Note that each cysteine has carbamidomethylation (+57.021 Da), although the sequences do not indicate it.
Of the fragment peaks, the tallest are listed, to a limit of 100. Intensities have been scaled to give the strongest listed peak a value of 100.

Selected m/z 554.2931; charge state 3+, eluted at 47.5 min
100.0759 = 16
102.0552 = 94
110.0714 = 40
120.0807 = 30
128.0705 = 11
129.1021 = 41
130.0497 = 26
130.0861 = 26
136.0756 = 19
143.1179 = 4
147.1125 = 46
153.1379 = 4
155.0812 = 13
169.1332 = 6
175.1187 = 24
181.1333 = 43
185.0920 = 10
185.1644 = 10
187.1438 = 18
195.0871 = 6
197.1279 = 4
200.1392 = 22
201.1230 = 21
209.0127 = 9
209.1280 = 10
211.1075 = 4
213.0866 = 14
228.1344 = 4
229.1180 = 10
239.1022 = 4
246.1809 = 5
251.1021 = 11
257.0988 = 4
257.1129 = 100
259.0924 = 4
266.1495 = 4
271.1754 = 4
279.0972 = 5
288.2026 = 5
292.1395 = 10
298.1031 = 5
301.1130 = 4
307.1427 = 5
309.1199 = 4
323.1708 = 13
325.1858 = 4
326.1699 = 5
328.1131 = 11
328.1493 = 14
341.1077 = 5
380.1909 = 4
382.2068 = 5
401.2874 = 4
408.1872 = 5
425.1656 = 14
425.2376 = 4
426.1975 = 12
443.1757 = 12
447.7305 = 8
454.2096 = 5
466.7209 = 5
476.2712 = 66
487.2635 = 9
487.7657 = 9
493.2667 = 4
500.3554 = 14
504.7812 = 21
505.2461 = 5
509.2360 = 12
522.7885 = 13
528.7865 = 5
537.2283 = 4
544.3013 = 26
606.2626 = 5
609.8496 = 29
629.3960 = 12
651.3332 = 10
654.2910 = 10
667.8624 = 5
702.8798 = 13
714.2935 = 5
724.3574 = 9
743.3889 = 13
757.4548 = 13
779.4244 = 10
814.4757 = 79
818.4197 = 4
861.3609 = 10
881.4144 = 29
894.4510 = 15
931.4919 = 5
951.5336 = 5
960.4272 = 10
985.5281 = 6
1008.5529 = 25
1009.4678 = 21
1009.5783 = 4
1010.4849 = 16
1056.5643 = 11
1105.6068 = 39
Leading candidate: [Formyl]-VEADIPGHGQEVLIR
How sure: favoured
Competing matches: none found
Precursor neutral mass: 1659.857 Da
Explained peaks: 100.0759: a1; 102.0552: immonium E; 110.0714: immonium H; 128.0705: b1; 155.0812: int PG; 175.1187: y1; 195.0871: int GH; 229.1180: a2; 239.1022: b2-H2O; 257.1129: b2; 271.1754: y2-NH3; 288.2026: y2; 292.1395: int PGH; 326.1699: int DIP; 328.1493: b3; 401.2874: y3; 425.1656: b4-H2O; 443.1757: b4; 476.2712: y8 2+; 500.3554: y4; 504.7812: y9 2+; 544.3013: y10-H2O 2+; 606.2626: int PGHGQE; 609.8496: y11 2+; 629.3960: y5; 702.8798: y13 2+; 757.4548: y6; 814.4757: y7; 951.5336: y8; 1008.5529: y9; 1105.6068: y10

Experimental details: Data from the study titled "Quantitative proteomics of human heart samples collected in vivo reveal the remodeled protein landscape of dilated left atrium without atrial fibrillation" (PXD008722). Species sampled: Homo sapiens. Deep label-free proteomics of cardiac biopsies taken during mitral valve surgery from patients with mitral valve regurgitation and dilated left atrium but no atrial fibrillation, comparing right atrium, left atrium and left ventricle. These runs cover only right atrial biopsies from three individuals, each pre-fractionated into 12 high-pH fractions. The sample: material: right atrium biopsy; clinical group: mitral valve regurgitation; fraction: 1. Proteolysis: trypsin. Setup: Q Exactive, HCD.